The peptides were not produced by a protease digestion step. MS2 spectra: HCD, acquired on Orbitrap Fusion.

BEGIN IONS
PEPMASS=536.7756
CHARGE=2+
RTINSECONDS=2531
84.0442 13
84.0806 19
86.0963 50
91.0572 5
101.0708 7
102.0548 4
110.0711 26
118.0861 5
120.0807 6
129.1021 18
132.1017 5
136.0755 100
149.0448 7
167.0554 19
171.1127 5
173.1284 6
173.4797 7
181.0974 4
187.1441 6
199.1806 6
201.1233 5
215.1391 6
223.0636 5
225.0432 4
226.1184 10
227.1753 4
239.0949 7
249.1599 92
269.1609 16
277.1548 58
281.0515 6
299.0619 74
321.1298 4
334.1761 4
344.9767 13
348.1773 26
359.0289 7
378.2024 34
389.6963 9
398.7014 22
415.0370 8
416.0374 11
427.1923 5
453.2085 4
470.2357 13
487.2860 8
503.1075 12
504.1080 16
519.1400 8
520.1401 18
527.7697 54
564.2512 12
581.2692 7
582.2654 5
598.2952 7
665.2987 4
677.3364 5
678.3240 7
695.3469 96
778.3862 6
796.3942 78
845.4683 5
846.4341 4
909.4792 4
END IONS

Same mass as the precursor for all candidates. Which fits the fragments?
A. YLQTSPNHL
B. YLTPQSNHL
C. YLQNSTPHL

B. Matches among the b and y ions: 6 for A, 11 for B and 6 for C.

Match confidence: confident
Annotation: 132.1017 (y1), 269.1609 (y2), 470.2357 (y4), 598.2952 (y5), 695.3469 (y6), 348.1773 (y6^2), 796.3942 (y7), 398.7014 (y7^2), 909.4792 (y8), 277.1548 (b2), 378.2024 (b3), 453.2085 (y4-17), 581.2692 (y5-17), 677.3364 (y6-18), 678.3240 (y6-17), 778.3862 (y7-18), 389.6963 (y7-18^2), 249.1599 (a2), 527.7697 (prec-18^2), 187.1441 (int LT-28), 215.1391 (int LT), 226.1184 (int PQ), 427.1923 (int PQSN), 564.2512 (int PQSNH), 84.0442 (imm(Q-17)), 86.0963 (imm(L/I)), 101.0708 (imm(Q)), 110.0711 (imm(H)), 136.0755 (imm(Y))